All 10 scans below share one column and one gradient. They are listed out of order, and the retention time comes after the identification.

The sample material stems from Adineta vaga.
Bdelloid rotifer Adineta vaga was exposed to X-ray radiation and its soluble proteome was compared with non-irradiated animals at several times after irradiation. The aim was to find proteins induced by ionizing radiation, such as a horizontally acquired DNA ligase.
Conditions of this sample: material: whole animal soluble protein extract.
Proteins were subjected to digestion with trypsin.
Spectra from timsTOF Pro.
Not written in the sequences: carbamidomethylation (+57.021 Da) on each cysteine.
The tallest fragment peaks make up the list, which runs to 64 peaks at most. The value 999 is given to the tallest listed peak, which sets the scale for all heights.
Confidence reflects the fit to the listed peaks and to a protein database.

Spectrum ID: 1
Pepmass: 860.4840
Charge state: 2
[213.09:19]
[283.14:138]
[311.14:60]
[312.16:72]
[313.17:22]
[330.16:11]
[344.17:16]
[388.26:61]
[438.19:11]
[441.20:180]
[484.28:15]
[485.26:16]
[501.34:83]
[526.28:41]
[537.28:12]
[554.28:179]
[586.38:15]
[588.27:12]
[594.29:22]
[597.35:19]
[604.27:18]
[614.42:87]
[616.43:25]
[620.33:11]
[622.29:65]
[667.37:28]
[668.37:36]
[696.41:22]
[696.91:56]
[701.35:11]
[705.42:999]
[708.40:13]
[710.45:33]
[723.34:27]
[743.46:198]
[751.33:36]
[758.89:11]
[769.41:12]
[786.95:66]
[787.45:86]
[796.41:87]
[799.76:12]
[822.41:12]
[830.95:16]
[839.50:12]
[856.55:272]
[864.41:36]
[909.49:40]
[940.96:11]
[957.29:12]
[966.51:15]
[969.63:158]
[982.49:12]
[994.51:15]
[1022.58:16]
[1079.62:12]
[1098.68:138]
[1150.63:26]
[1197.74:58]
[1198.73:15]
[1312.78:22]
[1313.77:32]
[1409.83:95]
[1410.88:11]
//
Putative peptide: FYPDVEIIEILGALK
Match confidence: near certain
Interpreted peaks: 388.26 y4 | 501.34 y5 | 614.42 y6 | 743.46 y7 | 856.55 y8 | 969.63 y9 | 1098.68 y10 | 1197.74 y11 | 1312.78 y12 | 1409.83 y13 | 705.42 y13++ | 786.95 y14++ | 311.14 b2 | 622.29 b5 | 751.33 b6 | 864.41 b7 | 696.41 y13-H2O++ | 696.91 y13-NH3++ | 283.14 a2 | 594.29 a5 | 723.34 a6 | 213.09 internal-PD | 312.16 internal-PDV | 441.20 internal-PDVE | 485.26 internal-EIIE | 554.28 internal-PDVEI | 667.37 internal-PDVEII | 787.45 y14++ isotope | 1313.77 y12 isotope
Retention time: 98.8 min

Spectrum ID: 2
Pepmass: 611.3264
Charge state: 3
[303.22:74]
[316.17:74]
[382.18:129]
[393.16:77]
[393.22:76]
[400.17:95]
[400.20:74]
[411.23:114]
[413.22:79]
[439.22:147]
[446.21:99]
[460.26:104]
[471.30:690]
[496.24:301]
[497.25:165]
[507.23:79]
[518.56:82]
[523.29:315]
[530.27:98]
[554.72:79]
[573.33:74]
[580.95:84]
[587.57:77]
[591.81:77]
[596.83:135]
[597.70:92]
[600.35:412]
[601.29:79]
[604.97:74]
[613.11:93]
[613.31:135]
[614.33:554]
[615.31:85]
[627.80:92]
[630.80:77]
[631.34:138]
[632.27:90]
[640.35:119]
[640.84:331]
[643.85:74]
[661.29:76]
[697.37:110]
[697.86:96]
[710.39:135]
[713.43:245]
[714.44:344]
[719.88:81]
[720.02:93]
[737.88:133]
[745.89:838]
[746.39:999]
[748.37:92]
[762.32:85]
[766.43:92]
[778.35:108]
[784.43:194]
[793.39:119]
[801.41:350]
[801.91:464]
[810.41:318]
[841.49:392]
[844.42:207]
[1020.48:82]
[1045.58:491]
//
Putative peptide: LVEPNSFGFQIEPAKR
Match confidence: near certain
Interpreted peaks: 303.22 y2 | 471.30 y4 | 600.35 y5 | 713.43 y6 | 841.49 y7 | 1045.58 y9 | 523.29 y9++ | 596.83 y10++ | 640.35 y11++ | 697.37 y12++ | 745.89 y13++ | 810.41 y14++ | 844.42 b8 | 631.34 y11-H2O++ | 801.41 y14-H2O++ | 801.91 y14-NH3++ | 411.23 internal-IEPA | 446.21 internal-PNSF | 746.39 y13++ isotope
Retention time: 56.7 min

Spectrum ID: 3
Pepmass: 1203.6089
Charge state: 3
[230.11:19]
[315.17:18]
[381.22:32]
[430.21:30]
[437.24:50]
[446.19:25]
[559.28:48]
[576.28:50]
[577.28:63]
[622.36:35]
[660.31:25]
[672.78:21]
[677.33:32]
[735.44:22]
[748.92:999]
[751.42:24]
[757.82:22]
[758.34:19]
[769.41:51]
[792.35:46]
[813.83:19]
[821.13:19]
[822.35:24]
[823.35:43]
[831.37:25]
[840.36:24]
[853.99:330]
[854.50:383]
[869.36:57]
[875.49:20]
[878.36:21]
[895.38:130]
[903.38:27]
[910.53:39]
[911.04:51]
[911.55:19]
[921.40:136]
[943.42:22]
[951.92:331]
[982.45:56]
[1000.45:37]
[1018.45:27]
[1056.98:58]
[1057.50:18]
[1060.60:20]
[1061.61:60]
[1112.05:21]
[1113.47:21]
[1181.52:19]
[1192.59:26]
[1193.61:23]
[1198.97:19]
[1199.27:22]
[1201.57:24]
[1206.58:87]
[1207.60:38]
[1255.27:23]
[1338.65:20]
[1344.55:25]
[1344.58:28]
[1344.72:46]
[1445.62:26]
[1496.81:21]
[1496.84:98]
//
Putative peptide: ATAANFTDEPYYTSEQIPIPPELPDILLQFSK
Match confidence: near certain
Interpreted peaks: 381.22 y3 | 622.36 y5 | 735.44 y6 | 1060.60 y9 | 1496.84 y13 | 748.92 y13++ | 853.99 y15++ | 910.53 y16++ | 1344.72 y23++ | 315.17 b4 | 576.28 b6 | 677.33 b7 | 792.35 b8 | 921.40 b9 | 1018.45 b10 | 1181.52 b11 | 1344.58 b12 | 1445.62 b13 | 660.31 b7-NH3 | 903.38 b9-H2O | 1000.45 b10-H2O | 437.24 internal-IPPE | 446.19 internal-TSEQ | 854.50 y15++ isotope | 911.04 y16++ isotope
Retention time: 99.3 min

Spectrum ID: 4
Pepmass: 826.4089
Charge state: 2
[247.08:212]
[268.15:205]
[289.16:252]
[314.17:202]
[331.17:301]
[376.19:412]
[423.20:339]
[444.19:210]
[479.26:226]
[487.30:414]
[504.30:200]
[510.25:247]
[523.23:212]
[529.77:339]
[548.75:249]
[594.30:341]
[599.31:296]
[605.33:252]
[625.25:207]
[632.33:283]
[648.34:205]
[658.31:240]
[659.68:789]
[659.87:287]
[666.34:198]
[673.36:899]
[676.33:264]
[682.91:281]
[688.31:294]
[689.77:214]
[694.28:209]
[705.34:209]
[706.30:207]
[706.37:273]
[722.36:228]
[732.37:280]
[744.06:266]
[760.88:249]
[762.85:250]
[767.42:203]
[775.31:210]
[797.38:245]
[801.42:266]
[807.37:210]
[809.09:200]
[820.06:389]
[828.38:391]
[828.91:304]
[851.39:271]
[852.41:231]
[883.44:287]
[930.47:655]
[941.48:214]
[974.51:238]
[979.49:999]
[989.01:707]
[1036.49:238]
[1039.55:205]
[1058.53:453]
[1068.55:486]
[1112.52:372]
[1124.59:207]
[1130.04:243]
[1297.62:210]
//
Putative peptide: DIFFAQEQGEVVNR
Match confidence: near certain
Interpreted peaks: 289.16 y2 | 487.30 y4 | 673.36 y6 | 801.42 y7 | 930.47 y8 | 1058.53 y9 | 529.77 y9++ | 376.19 b3 | 594.30 b5 | 722.36 b6 | 851.39 b7 | 1036.49 b9 | 599.31 y5-NH3 | 1112.52 y10-NH3 | 479.26 internal-IFFA
Retention time: 61.0 min

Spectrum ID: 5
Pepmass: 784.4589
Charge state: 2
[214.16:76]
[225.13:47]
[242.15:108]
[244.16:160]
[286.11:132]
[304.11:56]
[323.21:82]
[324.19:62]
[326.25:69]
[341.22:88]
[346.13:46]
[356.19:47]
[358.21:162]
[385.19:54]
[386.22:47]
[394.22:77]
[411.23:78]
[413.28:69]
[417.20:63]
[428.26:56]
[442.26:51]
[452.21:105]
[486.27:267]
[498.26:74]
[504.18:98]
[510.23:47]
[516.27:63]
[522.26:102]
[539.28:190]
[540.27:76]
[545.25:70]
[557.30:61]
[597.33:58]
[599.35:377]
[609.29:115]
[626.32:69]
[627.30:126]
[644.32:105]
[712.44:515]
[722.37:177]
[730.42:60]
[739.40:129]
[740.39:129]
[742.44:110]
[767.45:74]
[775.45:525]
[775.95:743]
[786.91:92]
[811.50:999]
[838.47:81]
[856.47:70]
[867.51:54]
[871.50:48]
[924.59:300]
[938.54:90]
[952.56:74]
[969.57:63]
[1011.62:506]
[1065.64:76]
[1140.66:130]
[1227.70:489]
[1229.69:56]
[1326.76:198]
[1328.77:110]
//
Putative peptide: QIVSESIVLLQNPK
Match confidence: near certain
Interpreted peaks: 244.16 y2 | 358.21 y3 | 486.27 y4 | 599.35 y5 | 712.44 y6 | 811.50 y7 | 924.59 y8 | 1011.62 y9 | 1140.66 y10 | 1227.70 y11 | 1326.76 y12 | 242.15 b2 | 341.22 b3 | 428.26 b4 | 557.30 b5 | 644.32 b6 | 856.47 b8 | 969.57 b9 | 225.13 b2-NH3 | 323.21 b3-H2O | 324.19 b3-NH3 | 411.23 b4-NH3 | 539.28 b5-H2O | 540.27 b5-NH3 | 626.32 b6-H2O | 627.30 b6-NH3 | 739.40 b7-H2O | 740.39 b7-NH3 | 838.47 b8-H2O | 214.16 a2 | 775.45 prec-H2O++ | 775.95 prec-NH3++ | 286.11 internal-SES-H2O | 304.11 internal-SES | 326.25 internal-IVL | 356.19 internal-LQN | 413.28 internal-SIVL | 417.20 internal-SESI
Retention time: 62.3 min

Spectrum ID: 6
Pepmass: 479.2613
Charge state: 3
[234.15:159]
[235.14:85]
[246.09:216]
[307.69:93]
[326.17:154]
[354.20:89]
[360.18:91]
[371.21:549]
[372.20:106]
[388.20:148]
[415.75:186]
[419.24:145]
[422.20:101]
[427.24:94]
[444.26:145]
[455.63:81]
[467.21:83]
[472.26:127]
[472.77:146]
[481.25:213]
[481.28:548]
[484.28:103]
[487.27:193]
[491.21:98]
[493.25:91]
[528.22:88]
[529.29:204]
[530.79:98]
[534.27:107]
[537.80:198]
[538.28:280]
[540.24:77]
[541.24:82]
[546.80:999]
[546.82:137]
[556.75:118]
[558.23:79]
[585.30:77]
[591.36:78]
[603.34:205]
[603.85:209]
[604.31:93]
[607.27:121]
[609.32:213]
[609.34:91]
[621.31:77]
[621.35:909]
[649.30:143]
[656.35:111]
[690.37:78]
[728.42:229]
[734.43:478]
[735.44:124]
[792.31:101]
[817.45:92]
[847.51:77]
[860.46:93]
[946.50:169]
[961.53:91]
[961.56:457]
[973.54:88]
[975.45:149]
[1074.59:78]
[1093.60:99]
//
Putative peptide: ETLMNLLHLHSK
Match confidence: near certain
Interpreted peaks: 234.15 y2 | 371.21 y3 | 484.28 y4 | 621.35 y5 | 734.43 y6 | 847.51 y7 | 961.56 y8 | 481.28 y8++ | 546.80 y9++ | 603.34 y10++ | 604.31 y5-NH3 | 415.75 y7-NH3++ | 472.77 y8-NH3++ | 1074.59 y9-H2O | 537.80 y9-H2O++ | 538.28 y9-NH3++ | 326.17 b3-H2O | 246.09 internal-MN
Retention time: 51.8 min

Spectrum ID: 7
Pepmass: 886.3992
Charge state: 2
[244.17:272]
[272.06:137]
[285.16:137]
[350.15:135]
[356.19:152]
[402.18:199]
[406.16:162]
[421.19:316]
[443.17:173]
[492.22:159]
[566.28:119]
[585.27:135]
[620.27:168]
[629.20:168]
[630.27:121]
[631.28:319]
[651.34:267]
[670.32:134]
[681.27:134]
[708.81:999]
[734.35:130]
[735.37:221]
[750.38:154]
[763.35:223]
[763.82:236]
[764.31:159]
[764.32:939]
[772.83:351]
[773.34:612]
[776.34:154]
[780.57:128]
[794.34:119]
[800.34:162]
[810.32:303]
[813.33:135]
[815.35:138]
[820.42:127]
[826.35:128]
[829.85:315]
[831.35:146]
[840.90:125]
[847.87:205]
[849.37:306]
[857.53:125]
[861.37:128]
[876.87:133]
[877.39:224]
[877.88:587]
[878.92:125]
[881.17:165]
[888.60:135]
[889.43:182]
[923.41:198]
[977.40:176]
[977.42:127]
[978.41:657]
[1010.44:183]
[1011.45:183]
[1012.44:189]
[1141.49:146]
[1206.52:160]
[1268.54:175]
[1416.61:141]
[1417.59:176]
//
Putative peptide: LNQPDGHSLGTCANCK
Match confidence: near certain
Interpreted peaks: 421.19 y3 | 492.22 y4 | 810.32 y7 | 923.41 y8 | 1010.44 y9 | 1416.61 y13 | 708.81 y13++ | 772.83 y14++ | 829.85 y15++ | 356.19 b3 | 849.37 b8 | 813.33 b15++ | 763.82 y14-H2O++ | 764.32 y14-NH3++ | 877.39 prec-H2O++ | 877.88 prec-NH3++ | 773.34 y14++ isotope | 1011.45 y9 isotope
Retention time: 18.5 min

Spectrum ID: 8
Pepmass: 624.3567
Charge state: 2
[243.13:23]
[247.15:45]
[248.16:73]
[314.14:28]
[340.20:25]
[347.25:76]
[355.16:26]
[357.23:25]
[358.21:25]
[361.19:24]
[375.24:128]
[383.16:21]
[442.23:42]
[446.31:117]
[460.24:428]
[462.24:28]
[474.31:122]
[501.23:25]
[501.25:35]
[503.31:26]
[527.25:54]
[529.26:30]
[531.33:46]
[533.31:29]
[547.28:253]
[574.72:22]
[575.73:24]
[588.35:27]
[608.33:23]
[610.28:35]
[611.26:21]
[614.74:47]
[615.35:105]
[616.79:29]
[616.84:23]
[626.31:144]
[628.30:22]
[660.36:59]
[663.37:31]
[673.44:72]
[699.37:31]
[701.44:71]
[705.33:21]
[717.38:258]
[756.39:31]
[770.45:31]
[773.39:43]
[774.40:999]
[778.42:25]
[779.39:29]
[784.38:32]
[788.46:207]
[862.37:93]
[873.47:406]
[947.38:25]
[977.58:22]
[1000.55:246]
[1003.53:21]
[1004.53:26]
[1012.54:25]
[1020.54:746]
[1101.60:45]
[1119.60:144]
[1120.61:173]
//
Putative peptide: KVFVGGLSPDTK
Match confidence: near certain
Interpreted peaks: 248.16 y2 | 460.24 y4 | 547.28 y5 | 660.36 y6 | 717.38 y7 | 774.40 y8 | 873.47 y9 | 1020.54 y10 | 1119.60 y11 | 375.24 b3 | 474.31 b4 | 531.33 b5 | 588.35 b6 | 701.44 b7 | 788.46 b8 | 1000.55 b10 | 1101.60 b11 | 442.23 y4-H2O | 529.26 y5-H2O | 699.37 y7-H2O | 756.39 y8-H2O | 357.23 b3-H2O | 358.21 b3-NH3 | 770.45 b8-H2O | 347.25 a3 | 446.31 a4 | 673.44 a7 | 615.35 prec-H2O++ | 314.14 internal-PDT | 361.19 internal-FVGG | 1120.61 y11 isotope
Retention time: 28.5 min

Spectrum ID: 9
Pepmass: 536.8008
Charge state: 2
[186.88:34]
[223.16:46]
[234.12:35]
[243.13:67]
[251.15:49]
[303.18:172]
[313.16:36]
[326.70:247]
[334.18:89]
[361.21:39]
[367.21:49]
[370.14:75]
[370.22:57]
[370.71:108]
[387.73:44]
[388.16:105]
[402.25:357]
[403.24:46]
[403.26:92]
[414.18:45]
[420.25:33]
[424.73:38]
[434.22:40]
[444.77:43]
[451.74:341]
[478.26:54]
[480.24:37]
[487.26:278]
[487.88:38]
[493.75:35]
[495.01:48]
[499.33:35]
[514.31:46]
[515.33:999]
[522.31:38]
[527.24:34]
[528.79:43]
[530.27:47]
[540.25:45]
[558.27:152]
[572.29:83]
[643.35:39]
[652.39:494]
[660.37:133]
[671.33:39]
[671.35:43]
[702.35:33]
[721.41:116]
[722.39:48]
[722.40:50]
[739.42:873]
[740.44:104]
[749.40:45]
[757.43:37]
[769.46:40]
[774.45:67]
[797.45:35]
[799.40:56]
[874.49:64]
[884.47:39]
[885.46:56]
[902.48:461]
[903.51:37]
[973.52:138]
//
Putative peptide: IGYSHIVQR
Match confidence: near certain
Interpreted peaks: 303.18 y2 | 402.25 y3 | 515.33 y4 | 652.39 y5 | 326.70 y5++ | 739.42 y6 | 370.22 y6++ | 902.48 y7 | 451.74 y7++ | 334.18 b3 | 558.27 b5 | 671.35 b6 | 721.41 y6-H2O | 722.39 y6-NH3 | 361.21 y6-H2O++ | 884.47 y7-H2O | 885.46 y7-NH3 | 540.25 b5-H2O | 530.27 a5 | 223.16 internal-HI-CO | 251.15 internal-HI | 388.16 internal-YSH
Retention time: 14.3 min

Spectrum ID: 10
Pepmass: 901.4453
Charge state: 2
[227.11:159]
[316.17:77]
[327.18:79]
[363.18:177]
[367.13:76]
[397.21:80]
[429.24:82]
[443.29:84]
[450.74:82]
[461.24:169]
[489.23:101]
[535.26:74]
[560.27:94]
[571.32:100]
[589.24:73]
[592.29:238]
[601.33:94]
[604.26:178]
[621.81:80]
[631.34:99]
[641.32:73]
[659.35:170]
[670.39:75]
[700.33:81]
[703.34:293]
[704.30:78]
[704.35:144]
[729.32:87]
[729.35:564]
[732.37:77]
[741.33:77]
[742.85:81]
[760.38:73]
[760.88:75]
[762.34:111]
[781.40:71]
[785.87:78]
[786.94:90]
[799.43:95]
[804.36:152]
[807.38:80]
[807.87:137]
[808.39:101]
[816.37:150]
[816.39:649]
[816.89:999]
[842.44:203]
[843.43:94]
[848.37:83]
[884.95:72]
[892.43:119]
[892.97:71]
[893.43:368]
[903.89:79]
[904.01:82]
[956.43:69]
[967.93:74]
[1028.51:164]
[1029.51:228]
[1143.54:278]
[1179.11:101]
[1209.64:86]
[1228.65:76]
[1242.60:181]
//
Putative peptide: GLPEYVDWLHTQGMR
Match confidence: near certain
Interpreted peaks: 363.18 y3 | 592.29 y5 | 729.35 y6 | 842.44 y7 | 1028.51 y8 | 1143.54 y9 | 1242.60 y10 | 621.81 y10++ | 703.34 y11++ | 816.39 y13++ | 397.21 b4 | 560.27 b5 | 659.35 b6 | 807.38 y13-H2O++ | 807.87 y13-NH3++ | 641.32 b6-H2O | 892.43 prec-H2O++ | 489.23 internal-PEYV | 604.26 internal-PEYVD | 816.89 y13++ isotope
Retention time: 70.3 min